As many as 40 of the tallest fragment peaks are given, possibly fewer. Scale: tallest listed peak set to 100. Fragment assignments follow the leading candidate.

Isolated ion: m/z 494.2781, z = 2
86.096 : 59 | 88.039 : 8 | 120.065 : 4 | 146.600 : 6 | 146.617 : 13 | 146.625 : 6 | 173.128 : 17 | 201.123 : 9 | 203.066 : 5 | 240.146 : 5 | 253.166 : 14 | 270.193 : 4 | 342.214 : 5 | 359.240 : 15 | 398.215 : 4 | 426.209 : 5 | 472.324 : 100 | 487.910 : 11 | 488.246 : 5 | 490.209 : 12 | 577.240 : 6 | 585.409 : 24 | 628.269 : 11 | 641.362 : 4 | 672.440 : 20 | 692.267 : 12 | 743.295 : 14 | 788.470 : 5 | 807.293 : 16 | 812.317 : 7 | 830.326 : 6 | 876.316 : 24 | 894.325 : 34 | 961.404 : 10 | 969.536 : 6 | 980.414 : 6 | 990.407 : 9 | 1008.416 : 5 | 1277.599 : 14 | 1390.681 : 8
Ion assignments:
- 120.065: y1
- 201.123: b2
- 641.362: b7
- 173.128: a2
- 86.096: immonium L/I
Possible sequences: {"SLAGAQIVQT": "90%"}
Mass error: +2.0 ppm
Share of listed intensity explained: 17%
Observed mass: 986.542 Da

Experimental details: Sample species: Homo sapiens. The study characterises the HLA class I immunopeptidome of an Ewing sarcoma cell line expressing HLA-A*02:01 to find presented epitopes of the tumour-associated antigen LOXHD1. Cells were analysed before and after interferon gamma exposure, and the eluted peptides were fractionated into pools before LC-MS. Protease treatment was omitted before the peptides were measured. Instrument | Orbitrap Fusion.